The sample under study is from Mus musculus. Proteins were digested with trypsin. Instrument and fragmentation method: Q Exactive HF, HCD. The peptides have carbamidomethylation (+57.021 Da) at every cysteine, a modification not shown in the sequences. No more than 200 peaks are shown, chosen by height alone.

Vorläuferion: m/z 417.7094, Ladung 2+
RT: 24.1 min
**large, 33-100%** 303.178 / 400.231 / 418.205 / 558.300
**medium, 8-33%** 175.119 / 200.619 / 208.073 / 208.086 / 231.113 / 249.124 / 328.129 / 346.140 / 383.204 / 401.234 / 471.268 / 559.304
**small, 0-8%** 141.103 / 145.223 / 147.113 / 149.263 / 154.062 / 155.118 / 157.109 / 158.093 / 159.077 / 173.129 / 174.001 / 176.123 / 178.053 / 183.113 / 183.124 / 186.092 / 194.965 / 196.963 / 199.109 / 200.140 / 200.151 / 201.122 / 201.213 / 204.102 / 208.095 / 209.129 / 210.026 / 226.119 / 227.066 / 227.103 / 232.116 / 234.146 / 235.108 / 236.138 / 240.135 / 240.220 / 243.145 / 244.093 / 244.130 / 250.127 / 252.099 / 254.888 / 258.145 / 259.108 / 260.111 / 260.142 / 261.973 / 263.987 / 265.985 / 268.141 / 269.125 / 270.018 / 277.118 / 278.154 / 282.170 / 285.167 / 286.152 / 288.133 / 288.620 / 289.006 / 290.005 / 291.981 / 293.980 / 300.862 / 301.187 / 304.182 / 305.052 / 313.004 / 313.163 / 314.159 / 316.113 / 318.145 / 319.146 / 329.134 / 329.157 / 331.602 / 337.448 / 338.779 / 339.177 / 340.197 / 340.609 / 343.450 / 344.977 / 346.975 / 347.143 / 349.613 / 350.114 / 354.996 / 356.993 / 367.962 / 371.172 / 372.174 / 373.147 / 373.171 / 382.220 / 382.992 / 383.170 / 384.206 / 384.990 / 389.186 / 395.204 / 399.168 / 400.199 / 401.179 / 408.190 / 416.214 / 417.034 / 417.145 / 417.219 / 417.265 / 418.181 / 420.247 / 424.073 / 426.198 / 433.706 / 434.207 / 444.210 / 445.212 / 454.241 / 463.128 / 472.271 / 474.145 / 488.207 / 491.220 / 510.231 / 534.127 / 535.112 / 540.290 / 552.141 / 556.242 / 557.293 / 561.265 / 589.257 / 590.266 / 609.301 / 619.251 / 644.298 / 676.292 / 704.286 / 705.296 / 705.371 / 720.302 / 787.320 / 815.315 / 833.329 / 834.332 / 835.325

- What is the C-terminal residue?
  Arginine, written R.

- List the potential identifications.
  EFSAPQR
Match confidence: 99%

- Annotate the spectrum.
  175.119 [y1 +R], 303.178 [y2 +Q], 400.231 [y3 +P], 471.268 [y4 +A], 236.138 [y4^2+], 558.300 [y5 +S], 705.371 [y6 +F], 277.118 [b2 +EF], 157.109 [y1-18], 158.093 [y1-17], 285.167 [y2-18], 286.152 [y2-17], 382.220 [y3-18], 383.204 [y3-17], 454.241 [y4-17], 540.290 [y5-18], 259.108 [b2-18], 346.140 [b3-18], 249.124 [a2], 159.077 [int(SA)], 226.119 [int(PQ)], 235.108 [int(FS)], 176.123 [y1 iso1], 250.127 [a2 iso1], 260.111 [b2-18 iso1], 304.182 [y2 iso1], 347.143 [b3-18 iso1], 384.206 [y3-17 iso1], 401.234 [y3 iso1], 472.271 [y4 iso1], 559.304 [y5 iso1]

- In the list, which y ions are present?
  y1, y2, y3, y4, y5 and y6.